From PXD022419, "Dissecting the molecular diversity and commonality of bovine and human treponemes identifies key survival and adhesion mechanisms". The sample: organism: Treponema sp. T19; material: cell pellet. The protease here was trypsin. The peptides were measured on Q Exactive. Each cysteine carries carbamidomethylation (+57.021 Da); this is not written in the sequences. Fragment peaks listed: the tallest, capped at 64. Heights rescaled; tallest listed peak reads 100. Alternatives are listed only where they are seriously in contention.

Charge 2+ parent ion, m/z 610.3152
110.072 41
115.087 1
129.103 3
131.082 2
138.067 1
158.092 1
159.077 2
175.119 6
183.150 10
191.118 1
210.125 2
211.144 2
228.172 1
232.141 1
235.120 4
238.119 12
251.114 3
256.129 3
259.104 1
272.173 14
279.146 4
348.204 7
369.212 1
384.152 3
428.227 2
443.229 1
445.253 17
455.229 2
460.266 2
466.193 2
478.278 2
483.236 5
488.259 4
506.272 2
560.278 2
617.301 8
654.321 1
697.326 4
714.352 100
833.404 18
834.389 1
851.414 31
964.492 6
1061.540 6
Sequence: GTPIHPGDNVGR (prob. 99%)
Formula: C51H82N18O17
Calculated monoisotopic mass: 1218.6105 Da
Intensity explained: 87%
Bond coverage: 9 of 11
Protein: Large ribosomal subunit protein bL27 (rpmA, A0AA87NSS1)
Neutral mass: 1218.616 Da
Residues the ladder does not order: G1-T2, N9-V10
Labelled peaks: 175.119 = y1 | 232.141 = y2 | 445.253 = y4 | 560.278 = y5 | 617.301 = y6 | 714.352 = y7 | 851.414 = y8 | 964.492 = y9 | 1061.540 = y10 | 159.077 = b2 | 256.129 = b3 | 369.212 = b4 | 506.272 = b5 | 158.092 = y1-17 | 428.227 = y4-17 | 697.326 = y7-17 | 833.404 = y8-18 | 834.389 = y8-17 | 238.119 = b3-18 | 488.259 = b5-18 | 131.082 = a2 | 478.278 = a5 | 183.150 = internal PI-28 | 211.144 = internal PI | 235.120 = internal HP | 348.204 = internal PIH | 384.152 = internal PGDN | 110.072 = Imm-H